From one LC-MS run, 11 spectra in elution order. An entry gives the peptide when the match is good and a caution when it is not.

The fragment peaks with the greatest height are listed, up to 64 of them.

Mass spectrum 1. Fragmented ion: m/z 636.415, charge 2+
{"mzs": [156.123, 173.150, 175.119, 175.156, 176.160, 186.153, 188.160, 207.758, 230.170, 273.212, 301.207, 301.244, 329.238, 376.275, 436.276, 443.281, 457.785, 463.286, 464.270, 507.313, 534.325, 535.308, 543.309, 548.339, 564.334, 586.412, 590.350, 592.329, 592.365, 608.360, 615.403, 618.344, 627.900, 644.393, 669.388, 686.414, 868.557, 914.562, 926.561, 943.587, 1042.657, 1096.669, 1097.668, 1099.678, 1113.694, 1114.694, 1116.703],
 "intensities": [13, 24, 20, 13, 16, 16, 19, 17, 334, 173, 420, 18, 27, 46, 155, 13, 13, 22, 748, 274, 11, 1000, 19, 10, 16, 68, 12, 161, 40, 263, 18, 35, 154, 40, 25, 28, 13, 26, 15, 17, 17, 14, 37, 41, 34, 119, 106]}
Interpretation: (+229.16)-VNSRPIK(+229.16) 90%
Mods: a TMT 6/10/11-plex tag on the N-terminus and a TMT 6/10/11-plex tag on K7; Calculated mass: 1270.8127 Da
Fragment ions: 230.170 = intact tag, 301.244 = a1, 329.238 = b1, 376.275 = y1, 443.281 = b2, 586.412 = y3, 627.900 = prec-NH3^2, 669.388 = b4-NH3, 686.414 = b4, 926.561 = y6-NH3, 943.587 = y6

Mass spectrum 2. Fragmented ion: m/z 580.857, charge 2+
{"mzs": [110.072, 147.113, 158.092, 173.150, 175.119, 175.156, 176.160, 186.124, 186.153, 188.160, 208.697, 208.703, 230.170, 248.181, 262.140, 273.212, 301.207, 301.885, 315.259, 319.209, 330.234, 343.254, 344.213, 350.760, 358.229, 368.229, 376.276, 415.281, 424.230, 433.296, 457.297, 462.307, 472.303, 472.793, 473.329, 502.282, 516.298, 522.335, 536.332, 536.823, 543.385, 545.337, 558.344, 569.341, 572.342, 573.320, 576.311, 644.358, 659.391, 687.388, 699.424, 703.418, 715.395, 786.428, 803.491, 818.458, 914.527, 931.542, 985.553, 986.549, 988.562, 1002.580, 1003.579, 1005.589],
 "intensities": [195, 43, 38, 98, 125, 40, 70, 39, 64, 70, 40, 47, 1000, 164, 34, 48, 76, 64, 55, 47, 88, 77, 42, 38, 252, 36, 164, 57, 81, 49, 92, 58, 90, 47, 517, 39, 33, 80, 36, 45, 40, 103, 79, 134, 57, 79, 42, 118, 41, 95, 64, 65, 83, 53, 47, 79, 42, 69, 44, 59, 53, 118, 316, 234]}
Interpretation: (+229.16)-AVEGAAGK(+229.16) 55%; else (+229.16)-NLSAVLSAR with an M+1 precursor 10%; else other 35%
More than one sequence is compatible with the scan.
Fragment ions, assuming the first: 230.170 = intact tag, 273.212 = a1, 301.207 = b1, 376.276 = y1, 433.296 = y2, 558.344 = y4-NH3, 572.342 = prec-NH3^2

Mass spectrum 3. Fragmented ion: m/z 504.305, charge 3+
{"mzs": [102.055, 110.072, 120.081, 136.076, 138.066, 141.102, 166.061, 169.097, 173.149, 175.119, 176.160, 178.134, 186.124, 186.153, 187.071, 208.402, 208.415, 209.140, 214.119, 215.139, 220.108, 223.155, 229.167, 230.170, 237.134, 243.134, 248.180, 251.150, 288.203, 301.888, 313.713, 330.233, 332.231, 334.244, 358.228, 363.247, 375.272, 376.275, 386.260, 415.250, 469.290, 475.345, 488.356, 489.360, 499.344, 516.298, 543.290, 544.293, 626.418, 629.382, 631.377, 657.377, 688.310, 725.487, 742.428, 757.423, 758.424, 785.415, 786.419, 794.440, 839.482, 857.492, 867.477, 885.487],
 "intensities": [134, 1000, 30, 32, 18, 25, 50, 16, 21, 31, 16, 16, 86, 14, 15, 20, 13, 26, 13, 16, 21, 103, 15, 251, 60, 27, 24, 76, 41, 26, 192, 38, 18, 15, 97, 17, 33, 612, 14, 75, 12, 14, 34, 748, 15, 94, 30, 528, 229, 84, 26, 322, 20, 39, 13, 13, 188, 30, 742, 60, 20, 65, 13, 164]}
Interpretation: (+229.16)-QGELEVHLK(+229.16) 99%
Mods: a TMT 6/10/11-plex tag on the N-terminus and a TMT 6/10/11-plex tag on K9; Calculated mass: 1509.8921 Da
Fragment ions: 102.055 = E immonium, 110.072 = H immonium, 187.071 = internal GE, 209.140 = internal VH-CO, 215.139 = internal EL-CO, 223.155 = internal HL-CO, 230.170 = intact tag, 237.134 = internal VH, 243.134 = internal EL, 251.150 = internal HL, 313.713 = y3^2, 330.233 = a1, 358.228 = b1, 363.247 = y4^2, 376.275 = y1, 415.250 = b2, 489.360 = y2, 516.298 = a3, 544.293 = b3, 626.418 = y3, 629.382 = a4, 657.377 = b4, 725.487 = y4, 758.424 = a5, 786.419 = b5, 857.492 = a6, 867.477 = b6-H2O, 885.487 = b6

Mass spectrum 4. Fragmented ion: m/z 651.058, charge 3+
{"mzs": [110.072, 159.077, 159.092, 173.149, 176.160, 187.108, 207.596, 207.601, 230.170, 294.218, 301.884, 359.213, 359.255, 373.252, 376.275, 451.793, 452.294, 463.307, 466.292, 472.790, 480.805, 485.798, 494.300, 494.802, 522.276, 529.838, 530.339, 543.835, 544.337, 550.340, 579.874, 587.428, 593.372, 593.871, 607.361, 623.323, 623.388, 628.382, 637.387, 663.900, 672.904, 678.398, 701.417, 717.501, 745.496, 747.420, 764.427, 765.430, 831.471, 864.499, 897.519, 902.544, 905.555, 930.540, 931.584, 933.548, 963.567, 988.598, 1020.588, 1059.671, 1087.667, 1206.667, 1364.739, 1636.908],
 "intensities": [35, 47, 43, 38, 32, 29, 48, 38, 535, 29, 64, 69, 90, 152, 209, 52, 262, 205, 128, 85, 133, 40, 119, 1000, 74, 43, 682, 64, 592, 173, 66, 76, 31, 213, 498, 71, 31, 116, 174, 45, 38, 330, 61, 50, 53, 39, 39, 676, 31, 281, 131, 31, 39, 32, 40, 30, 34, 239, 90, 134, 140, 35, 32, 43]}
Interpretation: (+229.16)-K(+229.16)GTWGVVSAGSSK(+229.16) 99%
Mods: a TMT 6/10/11-plex tag on the N-terminus, a TMT 6/10/11-plex tag on K1 and a TMT 6/10/11-plex tag on K13; Calculated mass: 1950.1507 Da
Fragment ions: 159.077 = internal GT, 159.092 = W immonium, 187.108 = internal VS, 230.170 = intact tag, 294.218 = b1^2, 373.252 = b3^2, 376.275 = y1, 463.307 = y2, 466.292 = b4^2, 485.798 = b5-H2O^2, 494.802 = b5^2, 544.337 = b6^2, 550.340 = y3, 587.428 = b1, 593.871 = b7^2, 607.361 = y4, 628.382 = b8-H2O^2, 637.387 = b8^2, 663.900 = b9-H2O^2, 672.904 = b9^2, 678.398 = y5, 701.417 = b10^2, 717.501 = a3, 745.496 = b3, 747.420 = y6-H2O, 765.430 = y6, 864.499 = y7, 931.584 = b4, 963.567 = y8, 988.598 = b5, 1020.588 = y9, 1059.671 = a6, 1087.667 = b6, 1206.667 = y10, 1364.739 = y12

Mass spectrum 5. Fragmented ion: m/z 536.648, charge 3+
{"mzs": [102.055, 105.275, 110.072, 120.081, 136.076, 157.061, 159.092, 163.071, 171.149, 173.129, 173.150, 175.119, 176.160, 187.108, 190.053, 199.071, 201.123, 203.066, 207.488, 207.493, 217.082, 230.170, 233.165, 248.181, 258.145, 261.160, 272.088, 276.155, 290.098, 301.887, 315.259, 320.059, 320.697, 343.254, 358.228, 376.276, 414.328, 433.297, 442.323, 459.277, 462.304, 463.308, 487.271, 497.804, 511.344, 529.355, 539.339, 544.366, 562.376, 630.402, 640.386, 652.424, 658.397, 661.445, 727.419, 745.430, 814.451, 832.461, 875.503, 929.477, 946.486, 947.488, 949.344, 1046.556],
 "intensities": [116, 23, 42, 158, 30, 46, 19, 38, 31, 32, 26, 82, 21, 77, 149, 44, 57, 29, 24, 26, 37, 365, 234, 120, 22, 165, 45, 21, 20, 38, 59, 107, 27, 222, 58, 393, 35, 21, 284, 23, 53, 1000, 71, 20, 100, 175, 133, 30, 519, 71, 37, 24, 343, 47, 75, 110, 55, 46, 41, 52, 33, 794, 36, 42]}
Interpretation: (+229.16)-LVSESSDVVSK(+229.16) 99%
Mods: a TMT 6/10/11-plex tag on the N-terminus and a TMT 6/10/11-plex tag on K11; Calculated mass: 1606.9183 Da
Fragment ions: 102.055 = E immonium, 187.108 = internal VS, 199.071 = internal SE-H2O, 203.066 = internal SD, 217.082 = internal SE, 230.170 = intact tag, 272.088 = internal SSD-H2O, 290.098 = internal SSD, 315.259 = a1, 343.254 = b1, 376.276 = y1, 414.328 = a2, 442.323 = b2, 463.308 = y2, 511.344 = b3-H2O, 529.355 = b3, 544.366 = y3-H2O, 562.376 = y3, 630.402 = a4, 640.386 = b4-H2O, 658.397 = b4, 661.445 = y4, 727.419 = b5-H2O, 745.430 = b5, 814.451 = b6-H2O, 832.461 = b6, 929.477 = b7-H2O, 947.488 = b7, 1046.556 = b8

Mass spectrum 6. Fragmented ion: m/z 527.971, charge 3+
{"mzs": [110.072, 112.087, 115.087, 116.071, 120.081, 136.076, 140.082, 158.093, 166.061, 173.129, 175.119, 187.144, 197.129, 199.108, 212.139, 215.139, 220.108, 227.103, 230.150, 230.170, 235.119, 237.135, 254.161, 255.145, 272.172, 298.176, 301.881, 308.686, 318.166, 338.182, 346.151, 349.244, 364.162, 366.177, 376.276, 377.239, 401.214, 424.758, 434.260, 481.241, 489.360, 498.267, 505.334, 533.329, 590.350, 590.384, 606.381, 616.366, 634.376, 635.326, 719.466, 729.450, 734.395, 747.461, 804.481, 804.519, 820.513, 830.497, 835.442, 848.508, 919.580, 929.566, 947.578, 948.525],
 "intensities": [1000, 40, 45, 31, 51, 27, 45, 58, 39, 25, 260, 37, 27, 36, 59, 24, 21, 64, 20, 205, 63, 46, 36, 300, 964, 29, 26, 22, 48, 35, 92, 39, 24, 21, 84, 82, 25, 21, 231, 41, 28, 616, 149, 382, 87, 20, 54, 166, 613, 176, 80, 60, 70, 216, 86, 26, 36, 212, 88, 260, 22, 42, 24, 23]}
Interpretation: (+229.16)-FGVTITVHPEPR 99%
Mods: a TMT 6/10/11-plex tag on the N-terminus; Calculated mass: 1580.8878 Da
Fragment ions: 110.072 = H immonium, 112.087 = R-NH3 immonium, 120.081 = F immonium, 158.093 = y1-NH3, 175.119 = y1, 187.144 = internal TI-CO, 197.129 = internal TI-H2O, 199.108 = internal PE-CO, 215.139 = internal TI, 227.103 = internal PE, 230.170 = intact tag, 235.119 = internal HP, 237.135 = internal VH, 254.161 = y2-H2O, 255.145 = y2-NH3, 272.172 = y2, 318.166 = y5^2, 338.182 = internal TVH, 346.151 = internal HPE-H2O, 349.244 = a1, 364.162 = internal HPE, 377.239 = b1, 401.214 = y3, 434.260 = b2, 481.241 = y4-NH3, 498.267 = y4, 505.334 = a3, 533.329 = b3, 606.381 = a4, 616.366 = b4-H2O, 634.376 = b4, 635.326 = y5, 719.466 = a5, 729.450 = b5-H2O, 734.395 = y6, 747.461 = b5, 820.513 = a6, 830.497 = b6-H2O, 835.442 = y7, 848.508 = b6, 919.580 = a7, 929.566 = b7-H2O, 947.578 = b7, 948.525 = y8

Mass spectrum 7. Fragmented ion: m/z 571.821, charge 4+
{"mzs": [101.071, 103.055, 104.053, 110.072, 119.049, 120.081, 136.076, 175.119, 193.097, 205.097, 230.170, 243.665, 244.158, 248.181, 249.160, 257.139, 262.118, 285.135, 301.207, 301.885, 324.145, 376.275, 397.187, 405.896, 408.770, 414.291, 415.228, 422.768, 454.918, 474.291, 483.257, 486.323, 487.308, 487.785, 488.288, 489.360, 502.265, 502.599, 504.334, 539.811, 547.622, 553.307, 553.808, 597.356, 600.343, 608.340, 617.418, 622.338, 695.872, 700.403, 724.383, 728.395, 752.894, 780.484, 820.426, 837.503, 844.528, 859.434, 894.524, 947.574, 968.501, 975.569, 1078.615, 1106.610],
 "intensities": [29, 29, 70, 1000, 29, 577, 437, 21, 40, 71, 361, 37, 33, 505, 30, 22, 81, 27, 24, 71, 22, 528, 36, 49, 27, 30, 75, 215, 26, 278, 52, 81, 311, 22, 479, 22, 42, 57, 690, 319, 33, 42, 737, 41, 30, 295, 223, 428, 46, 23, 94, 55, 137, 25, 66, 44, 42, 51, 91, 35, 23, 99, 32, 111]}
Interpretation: (+229.16)-MIREYRQMVETELK(+229.16) 90%
Mods: a TMT 6/10/11-plex tag on the N-terminus and a TMT 6/10/11-plex tag on K14; Calculated mass: 2283.2485 Da
Fragment ions: 101.071 = Q immonium, 104.053 = M immonium, 136.076 = Y immonium, 230.170 = intact tag, 376.275 = y1, 454.918 = y9^3, 474.291 = b2, 489.360 = y2, 539.811 = b6^2, 947.574 = y6, 1078.615 = b6

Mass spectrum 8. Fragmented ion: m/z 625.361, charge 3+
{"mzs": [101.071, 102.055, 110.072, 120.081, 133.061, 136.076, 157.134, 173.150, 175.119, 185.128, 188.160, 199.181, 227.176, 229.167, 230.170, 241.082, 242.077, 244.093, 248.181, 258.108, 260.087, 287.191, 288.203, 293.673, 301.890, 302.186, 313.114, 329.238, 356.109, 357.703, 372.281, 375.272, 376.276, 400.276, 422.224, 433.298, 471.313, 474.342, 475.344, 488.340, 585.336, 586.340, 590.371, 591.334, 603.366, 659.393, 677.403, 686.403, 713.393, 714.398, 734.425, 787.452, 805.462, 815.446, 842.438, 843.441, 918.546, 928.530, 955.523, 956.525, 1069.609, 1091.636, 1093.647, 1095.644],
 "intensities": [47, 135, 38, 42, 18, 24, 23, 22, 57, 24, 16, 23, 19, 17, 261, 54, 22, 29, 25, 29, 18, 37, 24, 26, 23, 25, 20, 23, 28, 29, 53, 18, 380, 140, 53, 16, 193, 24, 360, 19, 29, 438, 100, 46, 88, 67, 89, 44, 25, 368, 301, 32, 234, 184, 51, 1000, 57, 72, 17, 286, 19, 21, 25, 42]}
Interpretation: (+229.16)-GIADQELIAGSDVK(+229.16) 99%
Mods: a TMT 6/10/11-plex tag on the N-terminus and a TMT 6/10/11-plex tag on K14; Calculated mass: 1873.0562 Da
Fragment ions: 101.071 = Q immonium, 102.055 = E immonium, 157.134 = internal IA-CO, 185.128 = internal IA, 199.181 = internal LI-CO, 227.176 = internal LI, 230.170 = intact tag, 242.077 = internal GSD-H2O, 244.093 = internal DQ, 258.108 = internal QE, 260.087 = internal GSD, 287.191 = b1, 372.281 = a2, 376.276 = y1, 400.276 = b2, 471.313 = b3, 475.344 = y2, 586.340 = b4, 590.371 = y3, 659.393 = y4-H2O, 677.403 = y4, 686.403 = a5, 714.398 = b5, 734.425 = y5, 787.452 = y6-H2O, 805.462 = y6, 815.446 = a6, 843.441 = b6, 918.546 = y7, 928.530 = a7, 956.525 = b7, 1069.609 = b8

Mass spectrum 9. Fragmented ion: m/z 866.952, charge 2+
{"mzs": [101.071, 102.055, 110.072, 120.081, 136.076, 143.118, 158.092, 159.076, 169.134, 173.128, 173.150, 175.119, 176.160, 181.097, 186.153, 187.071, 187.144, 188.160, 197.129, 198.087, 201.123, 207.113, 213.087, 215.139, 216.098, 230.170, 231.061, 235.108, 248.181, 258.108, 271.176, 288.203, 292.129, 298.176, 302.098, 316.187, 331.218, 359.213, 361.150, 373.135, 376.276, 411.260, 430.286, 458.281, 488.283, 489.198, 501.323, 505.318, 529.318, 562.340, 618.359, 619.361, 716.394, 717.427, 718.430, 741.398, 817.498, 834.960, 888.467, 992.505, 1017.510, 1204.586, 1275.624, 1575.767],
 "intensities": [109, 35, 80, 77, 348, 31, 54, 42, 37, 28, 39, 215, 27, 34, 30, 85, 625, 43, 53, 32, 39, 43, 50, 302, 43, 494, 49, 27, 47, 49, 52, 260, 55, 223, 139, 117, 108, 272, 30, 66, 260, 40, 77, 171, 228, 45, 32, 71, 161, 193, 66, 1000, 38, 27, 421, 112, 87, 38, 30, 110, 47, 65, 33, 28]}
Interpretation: (+229.16)-EVAPDFELDAELR 99%
Mods: a TMT 6/10/11-plex tag on the N-terminus; Calculated mass: 1731.8882 Da
Fragment ions: 102.055 = E immonium, 120.081 = F immonium, 158.092 = y1-NH3, 175.119 = y1, 230.170 = intact tag, 271.176 = y2-NH3, 288.203 = y2, 331.218 = a1, 359.213 = b1, 430.286 = a2, 458.281 = b2, 488.283 = y4, 489.198 = internal PDFE, 501.323 = a3, 529.318 = b3, 716.394 = y6, 741.398 = b5, 888.467 = b6, 992.505 = y8, 1017.510 = b7, 1204.586 = y10, 1275.624 = y11

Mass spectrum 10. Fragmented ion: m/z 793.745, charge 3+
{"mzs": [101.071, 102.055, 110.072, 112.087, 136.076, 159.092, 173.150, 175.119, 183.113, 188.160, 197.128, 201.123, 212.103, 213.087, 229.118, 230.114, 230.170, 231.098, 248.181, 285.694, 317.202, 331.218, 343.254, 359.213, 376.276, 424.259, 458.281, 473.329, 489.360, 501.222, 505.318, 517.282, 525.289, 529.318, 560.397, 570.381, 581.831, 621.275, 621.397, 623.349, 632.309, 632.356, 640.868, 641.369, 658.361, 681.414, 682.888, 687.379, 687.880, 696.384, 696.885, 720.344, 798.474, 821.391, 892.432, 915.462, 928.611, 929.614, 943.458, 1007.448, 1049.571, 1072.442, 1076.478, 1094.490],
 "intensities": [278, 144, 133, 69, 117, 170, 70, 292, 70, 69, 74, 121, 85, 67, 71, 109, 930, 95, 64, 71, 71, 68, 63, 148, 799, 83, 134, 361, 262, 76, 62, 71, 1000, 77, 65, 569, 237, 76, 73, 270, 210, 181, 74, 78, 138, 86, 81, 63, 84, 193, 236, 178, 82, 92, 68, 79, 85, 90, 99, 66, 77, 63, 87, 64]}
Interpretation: (+229.16)-M(+15.99)DEVTADSVTLSWEPPK(+229.16) 99%
Mods: a TMT 6/10/11-plex tag on the N-terminus, oxidation on M1 and a TMT 6/10/11-plex tag on K17; Calculated mass: 2378.2081 Da
Fragment ions: 102.055 = E immonium, 159.092 = W immonium, 230.170 = intact tag, 285.694 = y3^2, 376.276 = y1, 473.329 = y2, 570.381 = y3, 621.275 = b3, 681.414 = y4-H2O, 720.344 = b4, 821.391 = b5, 892.432 = b6, 943.458 = b7-CH4SO, 1007.448 = b7, 1076.478 = b8-H2O, 1094.490 = b8

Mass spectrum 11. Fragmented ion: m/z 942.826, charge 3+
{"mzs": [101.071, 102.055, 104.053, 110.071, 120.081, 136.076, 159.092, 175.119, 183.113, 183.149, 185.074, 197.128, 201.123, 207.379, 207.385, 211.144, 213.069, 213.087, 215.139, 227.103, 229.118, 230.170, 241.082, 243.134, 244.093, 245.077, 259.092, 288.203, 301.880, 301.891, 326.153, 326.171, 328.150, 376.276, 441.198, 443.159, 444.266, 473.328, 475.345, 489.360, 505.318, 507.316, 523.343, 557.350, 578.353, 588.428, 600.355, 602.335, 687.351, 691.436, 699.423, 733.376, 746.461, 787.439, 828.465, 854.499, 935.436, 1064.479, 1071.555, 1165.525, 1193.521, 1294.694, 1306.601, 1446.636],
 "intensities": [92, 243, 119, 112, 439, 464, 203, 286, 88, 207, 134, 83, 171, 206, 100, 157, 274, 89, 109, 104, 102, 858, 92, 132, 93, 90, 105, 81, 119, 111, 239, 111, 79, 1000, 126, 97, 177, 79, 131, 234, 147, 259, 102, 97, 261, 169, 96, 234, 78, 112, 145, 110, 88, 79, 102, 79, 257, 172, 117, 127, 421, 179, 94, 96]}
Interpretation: (+229.16)-SLGDMSDEELLLPIDDYLAMK(+229.16) 99%
Mods: a TMT 6/10/11-plex tag on the N-terminus and a TMT 6/10/11-plex tag on K21; Calculated mass: 2825.4484 Da
Fragment ions: 102.055 = E immonium, 104.053 = M immonium, 136.076 = Y immonium, 230.170 = intact tag, 326.171 = internal PID, 376.276 = y1, 441.198 = internal PIDD, 507.316 = y2, 578.353 = y3, 602.335 = b4, 691.436 = y4, 733.376 = b5, 854.499 = y5, 935.436 = b7, 1064.479 = b8, 1165.525 = a9, 1193.521 = b9, 1294.694 = y9, 1306.601 = b10

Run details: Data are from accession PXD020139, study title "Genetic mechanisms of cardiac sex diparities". Species: Mus musculus. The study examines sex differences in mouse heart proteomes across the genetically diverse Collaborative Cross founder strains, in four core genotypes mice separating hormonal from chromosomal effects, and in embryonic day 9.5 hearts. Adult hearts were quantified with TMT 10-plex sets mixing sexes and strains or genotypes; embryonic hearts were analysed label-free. Experimental condition: material: heart; mixed conditions: sexes and strains or genotypes in one TMT set; fraction: 3. Enzymatic digestion was performed using trypsin. Mass spectrometer Q Exactive HF, fragmentation HCD.